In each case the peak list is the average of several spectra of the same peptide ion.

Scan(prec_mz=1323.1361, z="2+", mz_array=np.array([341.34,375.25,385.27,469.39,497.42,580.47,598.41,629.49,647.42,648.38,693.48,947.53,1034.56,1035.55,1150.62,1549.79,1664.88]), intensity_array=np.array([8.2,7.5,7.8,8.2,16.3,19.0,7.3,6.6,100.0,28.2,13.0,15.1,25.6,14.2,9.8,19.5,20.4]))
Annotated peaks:
647.42: y6
947.53: y9 +NGE
1034.56: y10 +S
1549.79: y15
497.42: b5
598.41: b6 +T
629.49: y6-18
580.47: b6-18
693.48: b7-18
469.39: a5
648.38: y6 M+1
1035.55: y10 M+1
Possible identities: {"ALQALTLDGVNGLTEDSNGEPSNSSR": "toss-up"}

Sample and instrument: The sample under study is from Zea mays. Fragmented using HCD. Fragment masses are of low resolution, good to about 0.5 m/z.